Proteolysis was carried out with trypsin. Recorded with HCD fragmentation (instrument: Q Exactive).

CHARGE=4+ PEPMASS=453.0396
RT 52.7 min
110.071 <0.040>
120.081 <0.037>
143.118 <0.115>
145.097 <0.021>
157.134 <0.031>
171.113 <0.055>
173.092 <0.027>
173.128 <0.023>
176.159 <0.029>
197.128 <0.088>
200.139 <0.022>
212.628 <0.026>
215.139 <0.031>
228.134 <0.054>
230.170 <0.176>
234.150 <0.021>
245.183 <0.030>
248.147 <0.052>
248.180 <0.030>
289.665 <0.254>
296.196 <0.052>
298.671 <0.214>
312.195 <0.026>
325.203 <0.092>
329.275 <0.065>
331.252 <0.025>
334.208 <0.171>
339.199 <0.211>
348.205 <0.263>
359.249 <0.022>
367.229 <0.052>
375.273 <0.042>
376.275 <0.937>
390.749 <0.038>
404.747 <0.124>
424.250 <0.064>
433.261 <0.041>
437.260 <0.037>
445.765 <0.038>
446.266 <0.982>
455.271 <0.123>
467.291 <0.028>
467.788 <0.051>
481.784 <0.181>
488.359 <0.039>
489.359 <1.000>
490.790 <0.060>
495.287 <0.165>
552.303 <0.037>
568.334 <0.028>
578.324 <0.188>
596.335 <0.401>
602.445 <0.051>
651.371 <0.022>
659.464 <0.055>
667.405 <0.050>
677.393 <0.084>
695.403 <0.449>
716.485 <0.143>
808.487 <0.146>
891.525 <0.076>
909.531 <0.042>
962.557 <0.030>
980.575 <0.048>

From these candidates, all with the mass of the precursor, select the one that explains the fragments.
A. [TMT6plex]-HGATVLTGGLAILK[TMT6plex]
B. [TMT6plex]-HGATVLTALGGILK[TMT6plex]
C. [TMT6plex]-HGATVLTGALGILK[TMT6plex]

Option B.

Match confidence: near certain, 99%
Labelled peaks:
H immonium	110.071
internal-LG-CO	143.118
internal-AT-CO	145.097
internal-LG	171.113
internal-AT	173.092
internal-LT-H2O	197.128
b2^2	212.628
internal-LT	215.139
internal-LGG	228.134
cleaved tag	230.170
y2^2	245.183
b3^2	248.147
b4-H2O^2	289.665
b4^2	298.671
b5-H2O^2	339.199
b5^2	348.205
y1-NH3	359.249
b1	367.229
y1	376.275
b6^2	404.747
b2	424.250
b7-H2O^2	446.266
b7^2	455.271
a3	467.291
b8-H2O^2	481.784
y2	489.359
b8^2	490.790
b3	495.287
b4-H2O	578.324
b4	596.335
y3	602.445
y4	659.464
a5	667.405
b5-H2O	677.393
b5	695.403
y5	716.485
b6	808.487
b7-H2O	891.525
b7	909.531
b8-H2O	962.557
b8	980.575